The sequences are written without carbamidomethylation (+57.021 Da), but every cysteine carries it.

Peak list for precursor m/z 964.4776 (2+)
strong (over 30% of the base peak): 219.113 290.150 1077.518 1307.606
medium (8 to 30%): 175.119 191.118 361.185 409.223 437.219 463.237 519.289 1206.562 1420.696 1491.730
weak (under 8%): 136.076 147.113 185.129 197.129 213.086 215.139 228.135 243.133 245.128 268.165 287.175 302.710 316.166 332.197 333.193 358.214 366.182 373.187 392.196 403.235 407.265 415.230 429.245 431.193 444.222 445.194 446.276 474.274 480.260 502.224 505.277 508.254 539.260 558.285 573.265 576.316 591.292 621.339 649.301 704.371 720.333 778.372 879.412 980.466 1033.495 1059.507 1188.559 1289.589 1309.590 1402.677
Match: FAAFALTEPTTGSDASSVR
Probability correct: 0.99
Alternatives: nothing close
Calculated mass: 1926.9323 Da; Precursor error: +4.3 ppm; Backbone bonds with an ion: 12 of 18; Source protein: Very long-chain specific acyl-CoA dehydrogenase, mitochondrial (acdh-12, Q19057); Location: 180-198; Organism: Caenorhabditis elegans; Observed mass: 1926.941 Da; Order taken from the database: F1-A2, G12-D14, A15-V18
Peak identities:
mz,ion
175.12,y1+
185.13,internal AL
191.12,a2+
197.13,internal LT-H2O
215.14,internal LT
219.11,b2+
290.15,b3+
332.20,internal FAL
361.19,internal AAFA
403.24,internal AFAL
409.22,a4+
437.22,b4+
480.26,a5+
508.25,b5+
519.29,y5+
539.26,y11++
621.34,b6+
704.37,b7-H2O+
778.37,y8+
879.41,y9+
980.47,y10+
1059.51,y11-H2O+
1077.52,y11+
1188.56,y12-H2O+
1206.56,y12+
1289.59,y13-H2O+
1307.61,y13+
1402.68,y14-H2O+
1420.70,y14+
1491.73,y15+

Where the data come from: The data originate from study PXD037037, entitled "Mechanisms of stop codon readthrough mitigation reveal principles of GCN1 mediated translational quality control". Species in the dataset: Caenorhabditis elegans and Homo sapiens. Digestion protease: trypsin. These are HCD spectra acquired on Q Exactive HF.